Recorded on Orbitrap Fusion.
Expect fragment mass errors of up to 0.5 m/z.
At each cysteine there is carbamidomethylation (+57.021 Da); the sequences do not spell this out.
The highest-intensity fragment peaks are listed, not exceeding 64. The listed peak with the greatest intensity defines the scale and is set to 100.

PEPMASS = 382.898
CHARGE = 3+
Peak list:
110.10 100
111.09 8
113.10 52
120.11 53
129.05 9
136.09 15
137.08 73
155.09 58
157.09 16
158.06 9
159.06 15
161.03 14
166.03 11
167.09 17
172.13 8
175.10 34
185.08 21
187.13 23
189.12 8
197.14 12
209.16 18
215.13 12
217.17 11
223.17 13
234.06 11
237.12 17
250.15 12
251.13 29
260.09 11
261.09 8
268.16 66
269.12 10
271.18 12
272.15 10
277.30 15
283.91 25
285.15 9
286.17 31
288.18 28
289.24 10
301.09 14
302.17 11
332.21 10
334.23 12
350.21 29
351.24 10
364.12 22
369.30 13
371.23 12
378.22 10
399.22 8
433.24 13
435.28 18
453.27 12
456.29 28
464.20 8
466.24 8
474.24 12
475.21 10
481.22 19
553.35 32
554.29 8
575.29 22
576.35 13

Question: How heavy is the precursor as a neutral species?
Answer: Mass (neutral) 1145.672 Da, computed as (m/z − 1.00728) × 3.

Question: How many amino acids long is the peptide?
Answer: 10 residues in total.

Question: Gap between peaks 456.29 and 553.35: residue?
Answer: They sit 97.06 apart, and that matches proline (P) (residue mass 97.05).

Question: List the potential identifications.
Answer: {"MLHVLPSTIK(+8)": "99%"}

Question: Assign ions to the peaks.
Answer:
m/z 110.10: Imm-H
m/z 137.08: y1-H2O
m/z 155.09: y1
m/z 250.15: y2-H2O
m/z 251.13: y2-NH3
m/z 268.16: y2
m/z 277.30: y5++
m/z 364.12: b3-H2O
m/z 369.30: y3
m/z 456.29: y4
m/z 464.20: b4-NH3
m/z 481.22: b4
m/z 553.35: y5
m/z 554.29: y5 isotope

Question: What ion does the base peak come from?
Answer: The ion at m/z 110.10 is Imm-H, corresponding to the immonium ion of histidine.

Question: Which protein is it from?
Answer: Probable RNA-binding protein 19 (RBM19, Q9Y4C8), residues 472 to 481.